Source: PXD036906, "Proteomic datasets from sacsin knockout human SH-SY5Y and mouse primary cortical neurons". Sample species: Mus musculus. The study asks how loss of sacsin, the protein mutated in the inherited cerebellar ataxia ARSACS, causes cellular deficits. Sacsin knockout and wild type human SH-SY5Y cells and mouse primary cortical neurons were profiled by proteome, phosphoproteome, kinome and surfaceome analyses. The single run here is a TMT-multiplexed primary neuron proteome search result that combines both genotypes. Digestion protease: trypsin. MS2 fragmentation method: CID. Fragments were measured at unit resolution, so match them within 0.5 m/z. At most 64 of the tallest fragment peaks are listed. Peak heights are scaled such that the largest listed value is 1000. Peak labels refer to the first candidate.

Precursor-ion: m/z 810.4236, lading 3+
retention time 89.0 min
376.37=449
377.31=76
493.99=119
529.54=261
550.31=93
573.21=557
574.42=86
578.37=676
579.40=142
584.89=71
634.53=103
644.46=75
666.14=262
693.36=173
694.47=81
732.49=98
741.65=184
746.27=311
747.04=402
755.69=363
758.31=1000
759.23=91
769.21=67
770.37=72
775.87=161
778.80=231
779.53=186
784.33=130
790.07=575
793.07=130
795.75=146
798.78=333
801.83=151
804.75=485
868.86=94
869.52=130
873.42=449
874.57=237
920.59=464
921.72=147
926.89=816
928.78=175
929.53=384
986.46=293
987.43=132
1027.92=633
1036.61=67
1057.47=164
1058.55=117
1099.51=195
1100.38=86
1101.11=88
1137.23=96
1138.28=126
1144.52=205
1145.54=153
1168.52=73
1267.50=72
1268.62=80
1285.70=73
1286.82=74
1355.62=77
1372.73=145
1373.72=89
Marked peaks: 758.31 -> b6, 926.89 -> b16++, 578.37 -> y3, 1027.92 -> b18++, 573.21 -> b3, 804.75 -> prec-H2O+++, 920.59 -> y6, 376.37 -> y1, 873.42 -> b7, 755.69 -> b13++, 986.46 -> b8 or y17++, 666.14 -> y10++, 529.54 -> y7++, 874.57 -> b7 13C, 778.80 -> y12++, 1144.52 -> y8, 1099.51 -> b9, 693.36 -> y4, 1057.47 -> y7, 1145.54 -> y8 13C, 921.72 -> y6 13C, 1372.73 -> b12, 579.40 -> y3 13C, 1058.55 -> y7 13C, 634.53 -> b11-H2O++, 868.86 -> b15++, 550.31 -> b9++, 759.23 -> b6 13C, 1373.72 -> b12 13C, 1100.38 -> b9 13C, 694.47 -> y4 13C, 377.31 -> y1 13C, 644.46 -> b4, 1286.82 -> b11 13C, 1168.52 -> b10-H2O, 1285.70 -> b11, 584.89 -> b10-H2O++
Proposed sequence: [TMT6plex]-EVDAGGDLISVSHLNDSDK[TMT6plex]
Match confidence: confident
Other contenders: none in contention
Modifications: a TMT 6/10/11-plex tag on the N-terminus and a TMT 6/10/11-plex tag on K19; Elemental formula: C97[13C]8H171N25[15N]2O38; Theoretical neutral mass: 2428.2487 Da; Bond coverage: 11 of 18; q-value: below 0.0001; Taxon: Mus musculus; Order taken from the database: E1-D3, S10-V11, L14-N15, S17-D18